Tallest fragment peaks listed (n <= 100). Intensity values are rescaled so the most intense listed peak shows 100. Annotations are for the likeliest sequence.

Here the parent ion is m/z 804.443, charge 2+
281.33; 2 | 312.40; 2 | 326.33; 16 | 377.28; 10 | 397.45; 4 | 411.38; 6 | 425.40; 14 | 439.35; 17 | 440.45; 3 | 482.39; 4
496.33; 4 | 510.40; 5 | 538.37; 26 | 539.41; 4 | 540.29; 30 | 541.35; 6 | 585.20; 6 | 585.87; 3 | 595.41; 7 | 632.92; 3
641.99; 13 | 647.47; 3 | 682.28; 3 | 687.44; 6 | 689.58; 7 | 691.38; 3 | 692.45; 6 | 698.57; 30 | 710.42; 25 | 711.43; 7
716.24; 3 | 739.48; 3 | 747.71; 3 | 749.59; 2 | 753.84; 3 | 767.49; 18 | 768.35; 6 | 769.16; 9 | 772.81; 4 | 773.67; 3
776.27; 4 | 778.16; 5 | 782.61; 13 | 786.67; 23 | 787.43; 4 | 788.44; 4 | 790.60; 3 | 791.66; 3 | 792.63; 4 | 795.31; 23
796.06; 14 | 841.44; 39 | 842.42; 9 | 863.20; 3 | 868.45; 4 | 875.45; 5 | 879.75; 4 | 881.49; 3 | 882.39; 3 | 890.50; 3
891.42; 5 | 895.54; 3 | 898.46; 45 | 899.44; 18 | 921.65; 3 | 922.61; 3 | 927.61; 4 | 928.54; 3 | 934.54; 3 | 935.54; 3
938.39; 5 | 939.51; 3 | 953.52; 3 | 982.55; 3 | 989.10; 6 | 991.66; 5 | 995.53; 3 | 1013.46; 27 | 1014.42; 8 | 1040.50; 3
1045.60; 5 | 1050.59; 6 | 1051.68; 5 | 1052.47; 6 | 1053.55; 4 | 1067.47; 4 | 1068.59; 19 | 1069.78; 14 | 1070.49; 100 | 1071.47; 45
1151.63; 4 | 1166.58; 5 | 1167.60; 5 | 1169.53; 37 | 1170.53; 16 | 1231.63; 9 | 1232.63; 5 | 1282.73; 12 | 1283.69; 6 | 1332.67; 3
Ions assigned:
377.28: y3
540.29: y4
687.44: y5
841.44: y7
898.46: y8
1013.46: y9
1070.49: y10
1169.53: y11
1282.73: y12
641.99: y12++
698.57: y13++
326.33: b3
439.35: b4
538.37: b5
595.41: b6
710.42: b7
767.49: b8
921.65: b10
1068.59: b11
1231.63: b12
1332.67: b13
881.49: y8-NH3
995.53: y9-H2O
1052.47: y10-H2O
1151.63: y11-H2O
692.45: b7-H2O
1050.59: b11-H2O
411.38: a4
510.40: a5
795.31: parent-H2O++
440.45: b4 isotope
539.41: b5 isotope
541.35: y4 isotope
711.43: b7 isotope
768.35: b8 isotope
842.42: y7 isotope
899.44: y8 isotope
1014.42: y9 isotope
1051.68: b11-H2O isotope
1069.78: b11 isotope
1071.47: y10 isotope
1170.53: y11 isotope
1232.63: b12 isotope
1283.69: y12 isotope
Interpretation: LVIIVGDGPGFYTTR (99%)
PTMs: none; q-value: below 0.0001; Precursor neutral mass: 1606.871 Da

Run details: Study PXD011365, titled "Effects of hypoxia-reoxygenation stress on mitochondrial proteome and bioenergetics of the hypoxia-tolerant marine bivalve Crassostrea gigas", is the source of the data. The origin of the sample is Magallana gigas. Sample details: material: gill mitochondria; extract: phosphoprotein-enriched mitochondrial proteins. The peptides result from digestion with trypsin. Fragment masses are of low resolution, good to about 0.5 m/z.